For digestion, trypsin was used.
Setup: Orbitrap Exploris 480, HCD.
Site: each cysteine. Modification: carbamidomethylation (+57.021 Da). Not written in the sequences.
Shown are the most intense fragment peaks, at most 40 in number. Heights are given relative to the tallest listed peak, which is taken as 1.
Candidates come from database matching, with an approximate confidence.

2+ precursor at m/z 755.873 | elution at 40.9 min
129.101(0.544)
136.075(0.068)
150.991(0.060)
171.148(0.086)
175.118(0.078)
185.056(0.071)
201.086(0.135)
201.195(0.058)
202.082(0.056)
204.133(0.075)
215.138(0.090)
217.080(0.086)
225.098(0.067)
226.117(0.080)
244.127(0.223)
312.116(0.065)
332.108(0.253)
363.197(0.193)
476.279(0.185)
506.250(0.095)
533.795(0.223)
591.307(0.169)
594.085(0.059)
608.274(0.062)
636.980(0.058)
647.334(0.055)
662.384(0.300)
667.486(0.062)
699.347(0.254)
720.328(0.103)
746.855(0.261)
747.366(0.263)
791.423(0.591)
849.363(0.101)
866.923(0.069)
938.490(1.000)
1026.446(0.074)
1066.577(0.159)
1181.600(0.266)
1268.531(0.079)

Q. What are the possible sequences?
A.
- (ac)-ASEDKFESVLSTR	99%

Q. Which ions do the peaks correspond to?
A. 175.118 is y1 | 363.197 is y3 | 476.279 is y4 | 662.384 is y6 | 791.423 is y7 | 938.490 is y8 | 1066.577 is y9 | 533.795 is y9^2 | 1181.600 is y10 | 591.307 is y10^2 | 699.347 is y12^2 | 201.086 is b2 | 849.363 is b7 | 312.116 is b3-H2O | 746.855 is parent-H2O^2 | 747.366 is parent-NH3^2 | 217.080 is internal SE | 244.127 is internal DK | 332.108 is internal SED

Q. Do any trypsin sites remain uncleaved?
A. 1 found, after K5.

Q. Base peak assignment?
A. m/z 938.490 is labelled y8, which refers to the last 8 residues (FESVLSTR), charge 1+.

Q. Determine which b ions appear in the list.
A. b2 and b7.